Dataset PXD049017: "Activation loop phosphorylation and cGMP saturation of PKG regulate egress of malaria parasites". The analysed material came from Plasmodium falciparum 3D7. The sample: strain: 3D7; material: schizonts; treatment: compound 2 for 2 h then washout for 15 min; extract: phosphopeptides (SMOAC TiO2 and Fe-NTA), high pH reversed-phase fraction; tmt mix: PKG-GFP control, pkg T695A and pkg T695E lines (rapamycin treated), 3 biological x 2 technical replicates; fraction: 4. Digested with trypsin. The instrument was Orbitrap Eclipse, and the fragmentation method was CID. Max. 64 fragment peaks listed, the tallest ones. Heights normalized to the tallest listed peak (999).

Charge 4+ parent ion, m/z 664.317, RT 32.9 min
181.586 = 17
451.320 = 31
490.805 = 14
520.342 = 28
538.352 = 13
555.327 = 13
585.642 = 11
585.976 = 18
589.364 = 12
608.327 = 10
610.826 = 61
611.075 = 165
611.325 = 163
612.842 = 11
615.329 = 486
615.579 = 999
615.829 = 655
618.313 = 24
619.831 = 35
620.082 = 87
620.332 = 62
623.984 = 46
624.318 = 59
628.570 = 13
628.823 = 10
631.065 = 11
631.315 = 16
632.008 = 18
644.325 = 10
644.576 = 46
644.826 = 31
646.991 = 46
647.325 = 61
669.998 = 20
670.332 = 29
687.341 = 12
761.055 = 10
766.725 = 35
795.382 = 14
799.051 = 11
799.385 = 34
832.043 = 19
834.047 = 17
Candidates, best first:
- (tmtpro)-NK(tmtpro)EENC(cam)QS(ph)RDS(ph)SK(tmtpro) - possible, 40%
- (tmtpro)-NK(tmtpro)EENC(cam)QSRDS(ph)S(ph)K(tmtpro) - unlikely, 35%
- (tmtpro)-NK(tmtpro)EENC(cam)QS(ph)RDSS(ph)K(tmtpro) - unlikely, 15%
Labelled peaks (first sequence): y1+ = 451.32, y2-H2O+ = 520.34, b3++ = 490.81, b4++ = 555.33, y2+ = 538.35, y3-H2O+ = 687.34